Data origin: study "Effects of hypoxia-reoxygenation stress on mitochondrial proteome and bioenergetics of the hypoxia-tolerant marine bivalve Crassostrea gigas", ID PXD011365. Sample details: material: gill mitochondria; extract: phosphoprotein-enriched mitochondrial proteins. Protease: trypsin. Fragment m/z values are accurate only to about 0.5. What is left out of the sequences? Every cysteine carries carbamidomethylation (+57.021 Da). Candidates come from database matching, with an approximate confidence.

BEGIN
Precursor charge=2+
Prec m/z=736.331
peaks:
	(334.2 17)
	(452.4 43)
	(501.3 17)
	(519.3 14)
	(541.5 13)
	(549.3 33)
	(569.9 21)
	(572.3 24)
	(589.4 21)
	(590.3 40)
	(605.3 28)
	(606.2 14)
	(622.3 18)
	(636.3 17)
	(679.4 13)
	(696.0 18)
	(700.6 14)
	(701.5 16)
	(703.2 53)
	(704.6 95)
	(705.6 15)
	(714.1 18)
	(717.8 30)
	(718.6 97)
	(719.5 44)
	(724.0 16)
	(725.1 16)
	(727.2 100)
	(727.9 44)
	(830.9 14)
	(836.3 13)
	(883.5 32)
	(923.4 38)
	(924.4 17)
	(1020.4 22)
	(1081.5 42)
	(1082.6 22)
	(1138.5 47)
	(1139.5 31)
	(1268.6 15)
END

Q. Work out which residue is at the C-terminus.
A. The residue is lysine (K).

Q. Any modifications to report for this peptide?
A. Yes. To be listed: oxidation on M1 and oxidation on M8.

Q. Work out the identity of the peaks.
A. b3 = 334.2 | y4 = 452.4 | y10^2+ = 541.5 | y11^2+ = 569.9 | b6 = 589.4 | y12^2+ = 605.3 | y6 = 679.4 | precursor-H2O^2+ = 727.2 | y8 = 883.5 | b10 = 1020.4 | y10 = 1081.5 | y10 M+1 = 1082.6 | y11 = 1138.5 | y11 M+1 = 1139.5 | b12 = 1268.6

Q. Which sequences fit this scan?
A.
#1 M[Oxidation]DAGPTGM[Oxidation]QVTFGK: almost certain

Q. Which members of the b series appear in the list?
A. b3, b6, b10 and b12.

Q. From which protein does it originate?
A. Secreted protein (A0A8W8LQX9), residues 65 to 78.

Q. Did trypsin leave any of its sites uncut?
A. No missed cleavages.